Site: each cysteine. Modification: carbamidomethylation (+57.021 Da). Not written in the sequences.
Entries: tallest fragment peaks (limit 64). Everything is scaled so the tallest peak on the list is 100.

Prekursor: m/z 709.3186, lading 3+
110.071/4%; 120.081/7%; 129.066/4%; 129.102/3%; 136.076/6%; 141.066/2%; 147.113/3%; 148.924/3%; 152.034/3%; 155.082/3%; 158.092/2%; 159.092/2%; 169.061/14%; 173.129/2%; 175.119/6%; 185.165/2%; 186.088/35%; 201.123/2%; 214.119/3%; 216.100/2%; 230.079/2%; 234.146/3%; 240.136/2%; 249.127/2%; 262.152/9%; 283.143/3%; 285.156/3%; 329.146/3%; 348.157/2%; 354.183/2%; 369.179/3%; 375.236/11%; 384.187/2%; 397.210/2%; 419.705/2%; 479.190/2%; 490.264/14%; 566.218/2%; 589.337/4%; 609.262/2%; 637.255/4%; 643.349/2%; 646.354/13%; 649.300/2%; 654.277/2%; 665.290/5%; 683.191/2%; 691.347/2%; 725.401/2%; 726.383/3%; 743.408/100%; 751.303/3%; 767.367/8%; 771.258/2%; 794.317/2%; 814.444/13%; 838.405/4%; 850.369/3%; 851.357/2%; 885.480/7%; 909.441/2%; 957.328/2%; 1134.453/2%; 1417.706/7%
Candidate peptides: {"GQVGGDVNVEM[Oxidation]DAAPGVDLSR with an aluminium ion in place of three protons (+23.958 Da) (unlocalised)": "fairly high"}
Source protein: Keratin, type I cytoskeletal 14 (KRT14, P02533)
Taxon: Homo sapiens
Annotation: 155.082: int. PG, 158.092: a2, 169.061: b2-NH3, 173.129: int. LS-CO, 175.119: y1, 186.088: b2, 201.123: int. LS, 214.119: int. VN, 240.136: int. AAP, 262.152: y2, 285.156: b3, 369.179: int. PGVD, 375.236: y3, 490.264: y4, 589.337: y5, 609.262: a7, 637.255: b7, 646.354: y6, 725.401: y7-H2O, 726.383: y7-NH3, 743.408: y7, 751.303: b8, 814.444: y8, 850.369: b9, 885.480: y9

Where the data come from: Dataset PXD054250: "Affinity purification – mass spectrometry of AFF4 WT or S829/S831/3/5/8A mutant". Source species: Homo sapiens. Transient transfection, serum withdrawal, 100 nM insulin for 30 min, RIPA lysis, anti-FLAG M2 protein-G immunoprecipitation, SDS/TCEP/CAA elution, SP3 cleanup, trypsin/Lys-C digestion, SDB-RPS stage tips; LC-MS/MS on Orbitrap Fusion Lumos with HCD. Experimental condition: strain: HEK293T; material: cells; treatment: insulin; dose: 100 nM; time: 30 min; extract: anti-FLAG immunoprecipitation. Enzyme used for proteolysis: trypsin. Mass spectrometer used: Orbitrap Fusion Lumos. Fragments with a clear isotope pattern were recalculated as singly charged ions.